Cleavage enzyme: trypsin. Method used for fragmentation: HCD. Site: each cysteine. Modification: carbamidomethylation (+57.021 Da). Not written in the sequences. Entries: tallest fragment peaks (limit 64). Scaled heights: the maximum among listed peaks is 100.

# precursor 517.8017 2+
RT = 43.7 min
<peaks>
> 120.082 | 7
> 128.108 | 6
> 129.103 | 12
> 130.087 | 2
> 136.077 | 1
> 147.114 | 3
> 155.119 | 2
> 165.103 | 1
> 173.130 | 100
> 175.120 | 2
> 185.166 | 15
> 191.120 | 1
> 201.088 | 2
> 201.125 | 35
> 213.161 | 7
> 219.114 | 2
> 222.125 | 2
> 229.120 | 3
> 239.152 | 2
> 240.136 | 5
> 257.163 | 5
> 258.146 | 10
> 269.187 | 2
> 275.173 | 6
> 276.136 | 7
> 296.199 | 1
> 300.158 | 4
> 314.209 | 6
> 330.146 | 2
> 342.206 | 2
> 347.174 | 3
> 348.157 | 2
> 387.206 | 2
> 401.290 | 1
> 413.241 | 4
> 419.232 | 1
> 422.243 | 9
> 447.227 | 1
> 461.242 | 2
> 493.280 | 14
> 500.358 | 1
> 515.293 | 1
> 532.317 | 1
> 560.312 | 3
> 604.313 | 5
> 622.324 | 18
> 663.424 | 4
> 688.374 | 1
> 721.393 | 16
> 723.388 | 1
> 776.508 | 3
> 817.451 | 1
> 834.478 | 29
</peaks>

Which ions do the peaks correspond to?
y1 (147.114), y2 (275.173), y3 (422.243), y4 (493.280), y5 (622.324), y6 (721.393), y7 (834.478), b2 (201.125), b3 (314.209), y1-H2O (129.103), y1-NH3 (130.087), y2-H2O (257.163), y2-NH3 (258.146), y5-H2O (604.313), y7-NH3 (817.451), b3-H2O (296.199), a2 (173.130), internal-VL-CO (185.166), internal-AF-CO (191.120), internal-EA (201.088), internal-VL (213.161), internal-AF (219.114), internal-VE (229.120), internal-FQ (276.136), internal-VEA (300.158), internal-EAF-H2O (330.146), internal-LVE (342.206), internal-AFQ (347.174), internal-EAF (348.157), internal-LVEA (413.241), internal-VEAF (447.227), imm F (120.082)

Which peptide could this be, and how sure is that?
TVLVEAFQK (confidence 99%)